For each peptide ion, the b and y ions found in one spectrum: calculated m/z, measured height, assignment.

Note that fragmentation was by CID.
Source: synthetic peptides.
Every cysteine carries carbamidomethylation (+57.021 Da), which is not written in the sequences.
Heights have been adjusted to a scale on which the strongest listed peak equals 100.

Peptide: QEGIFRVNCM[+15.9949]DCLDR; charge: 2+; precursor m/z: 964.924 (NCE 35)
290.146 1 y2+
315.130 1 b3+
403.230 1 y3+
415.730 1 b7++
428.214 1 b4+
493.180 2 y7++
550.202 1 y8++
563.261 100 y4+
575.282 2 b5+
599.736 1 y9++
626.284 1 b10++
677.787 3 y10++
678.288 7 y5+
683.798 3 b11++
731.383 5 b6+
751.321 2 y11++
763.813 2 b12++
807.863 3 y12++
820.355 2 b13++
825.323 2 y6+
830.452 4 b7+
836.374 64 y13++
877.868 3 b14++
900.895 28 y14++
944.495 7 b8+
985.354 3 y7+
1099.396 4 y8+
1104.526 1 b9+
1198.465 4 y9+
1251.561 1 b10+
1354.566 1 y10+
1366.588 44 b11+
1526.619 1 b12+
1639.703 1 b13+
1671.740 1 y13+
1754.729 22 b14+
1800.783 1 y14+

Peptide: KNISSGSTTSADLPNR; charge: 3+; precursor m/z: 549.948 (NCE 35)
175.119 2 y1+
193.611 1 y3++
243.145 1 b2+
250.153 3 y4++
289.162 2 y2+
294.161 1 b6++
307.666 1 y5++
343.185 4 y6++
356.229 4 b3+
386.215 83 y3+
388.201 3 b8++
437.225 6 y8++
438.725 9 b9++
443.261 4 b4+
482.241 16 b10++
487.749 8 y9++
499.299 33 y4+
517.759 52 b11++
530.293 3 b5+
575.273 36 b12++
587.315 3 b6+
603.291 2 y12++
614.326 100 y5+
631.815 98 b13++
646.807 5 y13++
674.347 5 b7+
680.341 5 b14++
685.363 26 y6+
703.350 3 y14++
737.363 3 b15++
760.371 3 y15++
772.395 16 y7+
775.394 6 b8+
873.442 3 y8+
876.442 8 b9+
963.474 2 b10+
974.490 1 y9+
1034.511 1 b11+
1118.544 1 y11+
1149.538 3 b12+
1262.622 1 b13+

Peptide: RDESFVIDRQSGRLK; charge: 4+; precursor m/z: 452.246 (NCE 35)
147.113 1 y1+
158.445 1 y4+++
201.093 1 b3++
237.163 1 y4++
244.609 1 b4++
260.197 1 y2+
272.135 1 b2+
280.679 1 y5++
282.175 3 y7+++
318.143 1 b5++
344.709 1 y6++
358.212 15 y9+++
367.677 2 b6++
373.524 1 b9+++
391.235 20 y10+++
401.178 2 b3+
416.211 2 b10+++
416.298 2 y3+
422.759 3 y7++
424.219 3 b7++
440.258 4 y11+++
469.269 1 y12+++
473.319 3 y4+
480.273 21 y8++
481.733 2 b8++
488.210 12 b4+
512.283 1 y13+++
516.262 1 b13+++
536.815 100 y9++
550.625 1 y14+++
553.957 1 b14+++
560.352 4 y5+
586.349 24 y10++
623.812 1 b10++
635.278 27 b5+
659.883 2 y11++
667.328 1 b11++
688.410 1 y6+
703.399 1 y12++
734.347 6 b6+
773.890 1 b13++
830.432 1 b14++
847.431 1 b7+
962.458 1 b8+

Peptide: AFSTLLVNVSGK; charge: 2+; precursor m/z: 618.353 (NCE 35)
204.134 10 y2+
219.113 7 b2+
291.166 17 y3+
302.177 1 y6++
306.145 4 b3+
390.235 12 y4+
407.193 2 b4+
415.261 2 y8++
504.278 45 y5+
509.301 7 y10++
520.277 33 b5+
582.835 2 y11++
603.346 65 y6+
633.361 23 b6+
716.430 100 y7+
732.429 26 b7+
829.514 24 y8+
846.472 7 b8+
930.562 11 y9+
945.540 18 b9+
1017.594 34 y10+
1032.572 27 b10+
1089.594 3 b11+
1164.662 1 y11+